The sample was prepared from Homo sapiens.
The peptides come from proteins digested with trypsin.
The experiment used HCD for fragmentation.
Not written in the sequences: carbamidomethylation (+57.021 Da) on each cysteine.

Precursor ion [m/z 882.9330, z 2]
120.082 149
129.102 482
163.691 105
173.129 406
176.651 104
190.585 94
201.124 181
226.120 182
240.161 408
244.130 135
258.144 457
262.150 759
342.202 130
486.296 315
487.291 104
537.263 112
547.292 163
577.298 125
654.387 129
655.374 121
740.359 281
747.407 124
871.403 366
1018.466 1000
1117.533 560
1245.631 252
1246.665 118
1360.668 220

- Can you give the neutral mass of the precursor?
  (m/z − 1.00728) × 2 = 1763.851 Da.

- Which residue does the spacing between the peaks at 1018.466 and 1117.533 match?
  A residue mass of 99.068, that of valine (V), matches the observed gap of 99.067.

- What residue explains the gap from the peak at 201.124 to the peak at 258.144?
  They sit 57.020 apart, and that matches glycine (G) (residue mass 57.021).

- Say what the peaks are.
  120.08 immonium F, 173.13 a2, 201.12 b2, 244.13 internal DK, 258.14 b3, 262.15 y2, 577.30 y5, 740.36 y6, 747.41 b7, 871.40 y7, 1018.47 y8, 1117.53 y9, 1245.63 y10, 1360.67 y11

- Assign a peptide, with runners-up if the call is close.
  SLGFDKVFMYLSDSR
Posterior probability: 99%